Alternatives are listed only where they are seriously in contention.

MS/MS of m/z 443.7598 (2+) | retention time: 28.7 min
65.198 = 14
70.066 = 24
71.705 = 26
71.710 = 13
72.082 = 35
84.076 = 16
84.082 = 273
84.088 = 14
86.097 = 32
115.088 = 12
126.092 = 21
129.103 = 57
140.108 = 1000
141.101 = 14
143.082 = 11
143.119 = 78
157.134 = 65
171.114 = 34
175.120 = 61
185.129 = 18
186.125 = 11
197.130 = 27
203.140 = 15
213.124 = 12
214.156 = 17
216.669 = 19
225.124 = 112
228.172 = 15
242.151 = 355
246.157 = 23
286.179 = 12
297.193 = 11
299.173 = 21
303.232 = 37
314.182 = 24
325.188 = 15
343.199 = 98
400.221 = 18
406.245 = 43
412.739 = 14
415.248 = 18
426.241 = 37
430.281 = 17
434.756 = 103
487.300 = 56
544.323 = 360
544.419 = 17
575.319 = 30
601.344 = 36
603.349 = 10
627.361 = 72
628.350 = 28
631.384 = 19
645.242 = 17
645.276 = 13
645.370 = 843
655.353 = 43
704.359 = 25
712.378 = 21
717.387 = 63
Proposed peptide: GK[+56.0262]TGGK[+56.0262]AR
Chance of being right: 90%
Chemical formula: C37H67N13O12; Bonds covered: 7 of 7; Protein match: Histone H2AX (H2AX, P16104); Protein's organism: Homo sapiens
What each peak is: 645.370 [y6], 544.323 [y5], 242.151 [b2], 225.124 [b2-NH3], 434.756 [prec-H2O 2+], 343.199 [b3], 627.361 [y6-H2O], 175.120 [y1], 487.300 [y4], 406.245 [y7-H2O 2+], 628.350 [y6-NH3], 314.182 [y6-H2O 2+], 246.157 [y2], 299.173 [internal GGK[+56.0262]], 415.248 [y7 2+], 400.221 [b4], 214.156 [a2], 430.281 [y3], 325.188 [b3-H2O], 286.179 [internal K[+56.0262]T]

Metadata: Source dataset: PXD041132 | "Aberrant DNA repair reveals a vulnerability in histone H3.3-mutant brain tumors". The sample material stems from Homo sapiens. The sample: strain: U2OS; material: cells (histone gel bands from total extract). For digestion, trypsin was used. Instrument: Q Exactive HF (fragmentation by HCD).